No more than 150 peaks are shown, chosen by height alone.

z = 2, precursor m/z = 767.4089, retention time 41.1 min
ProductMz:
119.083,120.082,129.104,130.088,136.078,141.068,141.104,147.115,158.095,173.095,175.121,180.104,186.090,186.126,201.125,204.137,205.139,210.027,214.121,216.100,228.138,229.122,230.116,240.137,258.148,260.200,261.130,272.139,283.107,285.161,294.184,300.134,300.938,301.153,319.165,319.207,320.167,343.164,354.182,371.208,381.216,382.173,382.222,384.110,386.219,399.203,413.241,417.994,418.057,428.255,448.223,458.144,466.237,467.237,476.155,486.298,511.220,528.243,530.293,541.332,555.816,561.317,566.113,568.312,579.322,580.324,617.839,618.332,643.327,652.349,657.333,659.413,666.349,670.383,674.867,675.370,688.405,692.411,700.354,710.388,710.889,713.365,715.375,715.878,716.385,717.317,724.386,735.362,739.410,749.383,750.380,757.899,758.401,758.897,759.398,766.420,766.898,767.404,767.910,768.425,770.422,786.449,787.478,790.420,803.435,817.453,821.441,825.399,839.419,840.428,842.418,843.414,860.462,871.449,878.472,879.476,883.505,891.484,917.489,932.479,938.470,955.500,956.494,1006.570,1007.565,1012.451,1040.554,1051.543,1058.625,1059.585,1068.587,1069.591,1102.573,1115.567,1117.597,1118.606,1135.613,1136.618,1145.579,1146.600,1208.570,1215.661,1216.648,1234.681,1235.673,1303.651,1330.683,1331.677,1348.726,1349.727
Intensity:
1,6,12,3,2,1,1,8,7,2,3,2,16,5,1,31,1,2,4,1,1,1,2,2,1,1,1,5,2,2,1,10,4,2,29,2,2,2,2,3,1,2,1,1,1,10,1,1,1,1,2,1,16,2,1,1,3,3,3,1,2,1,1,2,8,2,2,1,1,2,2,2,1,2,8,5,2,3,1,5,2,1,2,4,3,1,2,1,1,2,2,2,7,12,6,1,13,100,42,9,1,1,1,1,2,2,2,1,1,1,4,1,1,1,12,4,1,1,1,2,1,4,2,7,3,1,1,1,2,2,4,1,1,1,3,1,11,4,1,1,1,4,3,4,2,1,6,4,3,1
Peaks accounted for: 767.404 = precursor^2; 767.910 = precursor^2 iso1; 204.137 = y_2; 319.165 = y_3; 466.237 = y_4; 186.090 = b_2; 758.897 = precursor-17^2; 878.472 = y_8; 129.104 = y_1-18; 1135.613 = y_10; 300.134 = b_3; 399.203 = b_4; 579.322 = y_5; 147.115 = y_1; 674.867 = y_12^2; 158.095 = a_2; 1006.570 = y_9; 758.401 = precursor-18^2; 1330.683 = b_12; 759.398 = precursor-17^2 iso1; 120.082 = immonium F; 272.139 = a_3; 675.370 = y_12^2 iso1; 186.126 = y_2-18; 710.388 = y_13^2; 1331.677 = b_12 iso1; 955.500 = b_9; 879.476 = y_8 iso1; 1234.681 = y_11; 842.418 = b_8; 1215.661 = b_11; 214.121 = internal-NV; 1136.618 = y_10 iso1; 1068.587 = b_10; 528.243 = b_5; 130.088 = y_1-17; 371.208 = a_4; 692.411 = y_6; 1117.597 = y_10-18; 1007.565 = y_9 iso1; 1348.726 = y_12; 511.220 = b_5-17; 283.107 = b_3-17; 448.223 = y_4-18; 320.167 = y_3 iso1; 301.153 = y_3-18; 803.435 = y_7-18; 617.839 = y_11^2; 343.164 = internal-NVE; 467.237 = y_4 iso1; 821.441 = y_7; 240.137 = internal-EK-18; 568.312 = y_10^2; 710.889 = y_13^2 iso1; 657.333 = b_12-17^2; 580.324 = y_5 iso1; 285.161 = internal-ANV; 382.173 = b_4-17; 713.365 = b_7; 229.122 = internal-VE; 201.125 = internal-VE-28; 1069.591 = b_10 iso1; 1118.606 = y_10-18 iso1; 860.462 = y_8-18; 1349.727 = y_12 iso1; 258.148 = internal-EK; 428.255 = internal-KGEI; 843.414 = b_8 iso1; 205.139 = y_2 iso1; 938.470 = b_9-17; 666.349 = y_12-17^2; 1051.543 = b_10-17
Proposed sequence: NANVEKGEILFN[+0.9840]GK, 0.99
Modified residues: deamidation on N12; Formula: C67H108N18O23; Theoretical neutral mass: 1532.7835 Da; Precursor mass error: +12.9 ppm; Explained intensity: 78%; Bonds covered: 13 of 13; Neutral mass: 1532.803 Da

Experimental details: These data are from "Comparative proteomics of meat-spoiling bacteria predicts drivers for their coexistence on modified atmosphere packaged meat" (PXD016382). The sample: material: bacterial cells; medium: meat simulation medium; time: exponential growth phase. Proteolysis was carried out with trypsin. Instrument: Q Exactive HF-X (fragmentation by HCD).